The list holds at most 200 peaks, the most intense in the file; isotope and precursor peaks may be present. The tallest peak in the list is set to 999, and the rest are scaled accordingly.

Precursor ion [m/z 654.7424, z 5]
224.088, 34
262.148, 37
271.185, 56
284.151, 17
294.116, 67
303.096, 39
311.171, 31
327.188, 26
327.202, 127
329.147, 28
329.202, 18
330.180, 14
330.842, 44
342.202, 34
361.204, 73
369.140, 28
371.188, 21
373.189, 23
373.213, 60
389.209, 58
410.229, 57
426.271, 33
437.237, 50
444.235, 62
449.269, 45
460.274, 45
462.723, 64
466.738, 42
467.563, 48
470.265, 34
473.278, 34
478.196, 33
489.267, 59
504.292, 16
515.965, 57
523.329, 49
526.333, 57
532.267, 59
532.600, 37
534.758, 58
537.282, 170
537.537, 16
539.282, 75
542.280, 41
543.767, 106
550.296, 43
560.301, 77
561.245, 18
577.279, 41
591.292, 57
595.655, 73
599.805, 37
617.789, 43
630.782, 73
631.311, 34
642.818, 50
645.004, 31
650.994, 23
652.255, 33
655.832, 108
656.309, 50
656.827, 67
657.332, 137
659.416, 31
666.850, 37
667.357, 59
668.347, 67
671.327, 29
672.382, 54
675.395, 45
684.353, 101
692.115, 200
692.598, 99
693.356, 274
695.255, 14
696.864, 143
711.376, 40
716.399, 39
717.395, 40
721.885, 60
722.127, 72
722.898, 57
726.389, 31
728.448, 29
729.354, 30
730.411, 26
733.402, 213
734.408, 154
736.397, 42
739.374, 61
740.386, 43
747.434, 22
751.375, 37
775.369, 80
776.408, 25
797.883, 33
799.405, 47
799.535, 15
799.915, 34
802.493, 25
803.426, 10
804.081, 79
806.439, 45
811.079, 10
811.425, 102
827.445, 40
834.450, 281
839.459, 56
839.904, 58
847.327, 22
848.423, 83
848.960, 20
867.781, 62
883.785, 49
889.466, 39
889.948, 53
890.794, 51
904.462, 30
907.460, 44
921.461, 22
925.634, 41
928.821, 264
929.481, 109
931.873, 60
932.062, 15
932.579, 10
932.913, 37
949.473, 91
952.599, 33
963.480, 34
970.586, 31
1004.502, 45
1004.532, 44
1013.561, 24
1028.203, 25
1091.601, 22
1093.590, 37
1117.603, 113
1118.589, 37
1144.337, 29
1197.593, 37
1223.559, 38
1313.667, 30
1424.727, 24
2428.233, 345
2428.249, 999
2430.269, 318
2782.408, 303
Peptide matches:
  SSTIVPSGIPVHRPMGQTLPAGHDTPVFGASR (confidence 0.90)
Molecular formula: C143H229N43O43S
Theoretical neutral mass: 3268.6775 Da
Mass error: -0.6 ppm
Matched intensity: 20%
Bonds covered: 11 of 31
Protein match: fumarylacetoacetase (SAMN05444388_104173, A0A1M6V0W7)
Precursor neutral mass: 3268.676 Da
Order taken from the database: S1-I4, P6-I9, P10-P14, M15-T18, L19-G22, P26-V27, F28-A30, S31-R32
Fragment ions:
262.148 y2
537.282 y5
733.402 y7
834.450 y8
949.473 y9
543.767 y10 2+
1424.727 y14
921.461 y18 2+
2428.233 y23
2782.408 y27
389.209 b4
373.189 y4-NH3
534.758 y10-H2O 2+
371.188 b4-H2O
470.265 b5-H2O
711.376 b8-H2O
734.408 y7 iso1

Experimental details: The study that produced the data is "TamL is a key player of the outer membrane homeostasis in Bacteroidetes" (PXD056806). Species of origin: Flavobacterium johnsoniae. Conditions of this sample: medium: CYE medium. The digest was prepared with trypsin. Acquired on timsTOF Pro.